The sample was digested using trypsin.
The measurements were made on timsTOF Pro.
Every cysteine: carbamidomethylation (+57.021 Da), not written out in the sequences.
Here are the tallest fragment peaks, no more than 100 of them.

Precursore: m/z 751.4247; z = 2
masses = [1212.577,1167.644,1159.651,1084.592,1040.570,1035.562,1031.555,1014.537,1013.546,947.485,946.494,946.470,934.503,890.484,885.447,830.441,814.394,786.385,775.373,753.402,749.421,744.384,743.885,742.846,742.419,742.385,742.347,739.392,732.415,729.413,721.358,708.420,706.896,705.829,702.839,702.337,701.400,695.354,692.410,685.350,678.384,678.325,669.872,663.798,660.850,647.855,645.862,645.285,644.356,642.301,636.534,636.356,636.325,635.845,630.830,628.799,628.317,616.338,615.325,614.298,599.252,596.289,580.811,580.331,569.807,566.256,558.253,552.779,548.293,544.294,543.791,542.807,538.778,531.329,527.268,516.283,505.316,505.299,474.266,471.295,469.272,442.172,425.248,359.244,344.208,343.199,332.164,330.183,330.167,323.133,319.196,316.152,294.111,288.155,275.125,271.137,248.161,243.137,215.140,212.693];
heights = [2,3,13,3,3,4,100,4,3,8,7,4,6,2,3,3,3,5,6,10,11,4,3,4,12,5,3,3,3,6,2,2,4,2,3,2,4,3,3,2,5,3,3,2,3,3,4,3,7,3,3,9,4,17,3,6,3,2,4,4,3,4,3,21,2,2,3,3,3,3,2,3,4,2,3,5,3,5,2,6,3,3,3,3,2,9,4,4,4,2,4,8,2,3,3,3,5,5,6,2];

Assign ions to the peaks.
  248.161 y(2)+ +TK
  319.196 y(3)+ +A
  505.299 y(5)+ +SV
  749.421 y(7)+ +LM
  934.503 y(9)+ +GQ
  1031.555 y(10)+ +P
  516.283 y(10)++
  1159.651 y(11)+ +K
  580.331 y(11)++
  644.356 y(12)++ +Q
  215.140 b(2)+ +TL
  343.199 b(3)+ +Q
  471.295 b(4)+ +K
  1084.592 b(10)+
  1013.546 y(10)-H2O+
  1014.537 y(10)-NH3+
  635.845 y(12)-NH3++
  425.248 b(8)-NH3++
  742.419 precursor-H2O++
  332.164 int(LMS)
  527.268 int(PGQLM)
  614.298 int(PGQLMS)

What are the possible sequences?
1. TLQKPGQLMSVATK (almost certain)

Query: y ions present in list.
y2, y3, y5, y7, y9, y10, y11 and y12.

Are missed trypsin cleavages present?
None present.

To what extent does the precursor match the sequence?
From the calculated m/z, 751.4240, an error of +1.0 ppm follows.

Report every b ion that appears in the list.
b2, b3, b4 and b10.